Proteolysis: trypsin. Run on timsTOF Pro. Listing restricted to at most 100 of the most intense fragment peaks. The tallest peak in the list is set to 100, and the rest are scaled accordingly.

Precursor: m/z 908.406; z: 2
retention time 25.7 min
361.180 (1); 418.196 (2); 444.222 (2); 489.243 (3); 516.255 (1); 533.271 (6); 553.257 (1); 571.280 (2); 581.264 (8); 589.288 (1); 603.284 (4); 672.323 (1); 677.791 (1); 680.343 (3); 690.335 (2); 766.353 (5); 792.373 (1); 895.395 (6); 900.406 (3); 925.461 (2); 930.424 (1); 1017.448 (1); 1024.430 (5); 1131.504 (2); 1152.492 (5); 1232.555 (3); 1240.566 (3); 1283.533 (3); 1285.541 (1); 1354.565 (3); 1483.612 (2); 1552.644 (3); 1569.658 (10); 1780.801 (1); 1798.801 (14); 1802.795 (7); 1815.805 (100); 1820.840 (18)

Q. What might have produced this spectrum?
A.
* FVSQAMQEEYNQADR, probability 0.99

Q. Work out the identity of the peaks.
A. 361.180 [y3], 444.222 [b4-H2O], 489.243 [y4], 516.255 [b5-NH3], 533.271 [b5], 603.284 [y5], 677.791 [y11^2], 766.353 [y6], 792.373 [b7], 895.395 [y7], 1024.430 [y8], 1152.492 [y9], 1283.533 [y10], 1354.565 [y11], 1552.644 [y13-NH3], 1569.658 [y13], 1815.805 [parent]

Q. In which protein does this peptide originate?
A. Outer membrane protein TolC (SAMN05444388_10738, A0A1M5QIE3), residues 354 to 368.